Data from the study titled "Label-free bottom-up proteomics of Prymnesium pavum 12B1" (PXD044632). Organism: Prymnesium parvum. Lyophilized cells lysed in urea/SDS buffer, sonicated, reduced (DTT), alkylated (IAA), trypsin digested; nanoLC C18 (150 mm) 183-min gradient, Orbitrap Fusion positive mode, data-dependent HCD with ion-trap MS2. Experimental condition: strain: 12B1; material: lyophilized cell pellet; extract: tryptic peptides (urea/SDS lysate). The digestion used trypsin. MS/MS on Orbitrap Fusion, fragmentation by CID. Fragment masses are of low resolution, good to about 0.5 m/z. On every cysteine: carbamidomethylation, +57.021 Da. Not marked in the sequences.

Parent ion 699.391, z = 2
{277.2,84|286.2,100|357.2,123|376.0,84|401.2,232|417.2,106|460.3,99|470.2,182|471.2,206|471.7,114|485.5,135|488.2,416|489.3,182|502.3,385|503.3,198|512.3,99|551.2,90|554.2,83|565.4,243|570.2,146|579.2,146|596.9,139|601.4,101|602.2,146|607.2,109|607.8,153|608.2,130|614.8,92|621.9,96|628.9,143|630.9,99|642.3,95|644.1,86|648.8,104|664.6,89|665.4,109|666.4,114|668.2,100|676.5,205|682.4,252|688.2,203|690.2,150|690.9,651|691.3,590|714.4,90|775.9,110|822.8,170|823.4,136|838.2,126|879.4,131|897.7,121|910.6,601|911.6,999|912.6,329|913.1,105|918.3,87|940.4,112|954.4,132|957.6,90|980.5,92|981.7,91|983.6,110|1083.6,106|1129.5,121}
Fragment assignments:
y3 +PER: 401.2
y4 +T: 502.3
y5 +V: 601.4
y6 +L: 714.4
y8 +PV: 910.6
b4: 417.2
b5 +A: 488.2
y2-H2O: 286.2
b5-H2O: 470.2
b7-H2O: 666.4
a5: 460.3
p-H2O^2: 690.9
p-NH3^2: 691.3
b5 iso1: 489.3
Top candidate: IAMTAPVLVTPER, almost certain, 99%
Mods: none
Formula: C62H108N16O18S
Calculated monoisotopic mass: 1396.7748 Da
Share of listed intensity explained: 34%
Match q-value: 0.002
Protein match: Heme-binding protein 2 (AB1Y20_015529, A0AB34K0H8)
Residues: 74-86
Organism: Prymnesium parvum
Neutral mass: 1396.767 Da